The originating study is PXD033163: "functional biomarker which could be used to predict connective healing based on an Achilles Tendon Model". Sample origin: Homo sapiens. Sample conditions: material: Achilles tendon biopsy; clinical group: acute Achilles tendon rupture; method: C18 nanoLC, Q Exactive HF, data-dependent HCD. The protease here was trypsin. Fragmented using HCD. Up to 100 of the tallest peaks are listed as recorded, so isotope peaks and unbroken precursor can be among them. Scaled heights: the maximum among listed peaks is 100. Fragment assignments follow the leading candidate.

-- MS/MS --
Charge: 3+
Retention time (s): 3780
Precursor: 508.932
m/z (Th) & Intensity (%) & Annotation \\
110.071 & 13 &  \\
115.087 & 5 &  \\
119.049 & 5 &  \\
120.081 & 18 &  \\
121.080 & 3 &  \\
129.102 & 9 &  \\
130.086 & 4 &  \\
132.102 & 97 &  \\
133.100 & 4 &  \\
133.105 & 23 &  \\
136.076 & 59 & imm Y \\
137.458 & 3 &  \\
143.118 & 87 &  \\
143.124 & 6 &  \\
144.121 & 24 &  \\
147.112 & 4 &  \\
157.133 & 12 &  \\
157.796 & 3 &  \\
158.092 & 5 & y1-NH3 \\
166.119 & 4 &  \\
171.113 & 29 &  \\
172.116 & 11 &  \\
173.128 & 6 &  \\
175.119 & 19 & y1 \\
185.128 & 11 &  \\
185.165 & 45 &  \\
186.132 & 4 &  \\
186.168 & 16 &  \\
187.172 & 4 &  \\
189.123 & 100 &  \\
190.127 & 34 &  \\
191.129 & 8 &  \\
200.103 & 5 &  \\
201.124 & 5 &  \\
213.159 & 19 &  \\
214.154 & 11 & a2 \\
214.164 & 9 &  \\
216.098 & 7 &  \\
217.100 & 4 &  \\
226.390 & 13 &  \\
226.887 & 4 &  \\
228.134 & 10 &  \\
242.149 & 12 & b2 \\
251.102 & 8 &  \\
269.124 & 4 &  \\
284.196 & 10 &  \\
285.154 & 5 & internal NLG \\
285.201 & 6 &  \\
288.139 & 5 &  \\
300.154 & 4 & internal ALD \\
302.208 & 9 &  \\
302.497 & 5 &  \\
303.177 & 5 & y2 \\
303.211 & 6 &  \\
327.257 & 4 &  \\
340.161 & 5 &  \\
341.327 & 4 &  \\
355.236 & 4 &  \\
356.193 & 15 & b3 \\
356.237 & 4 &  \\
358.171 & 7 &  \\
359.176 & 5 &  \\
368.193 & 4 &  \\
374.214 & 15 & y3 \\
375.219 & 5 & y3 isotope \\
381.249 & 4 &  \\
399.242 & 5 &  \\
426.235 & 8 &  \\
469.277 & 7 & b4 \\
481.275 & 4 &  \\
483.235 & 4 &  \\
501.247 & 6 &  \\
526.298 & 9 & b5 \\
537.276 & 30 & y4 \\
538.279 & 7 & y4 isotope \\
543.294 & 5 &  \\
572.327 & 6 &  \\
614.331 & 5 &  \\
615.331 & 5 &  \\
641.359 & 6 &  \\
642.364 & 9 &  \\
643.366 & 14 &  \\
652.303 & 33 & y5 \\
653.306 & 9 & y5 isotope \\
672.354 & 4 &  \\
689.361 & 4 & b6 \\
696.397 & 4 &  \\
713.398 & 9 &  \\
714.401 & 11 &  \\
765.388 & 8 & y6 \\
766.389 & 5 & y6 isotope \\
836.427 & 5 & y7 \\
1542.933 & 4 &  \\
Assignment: (cam)-ALNLGYALDYAQR
Confidence in the match: 70%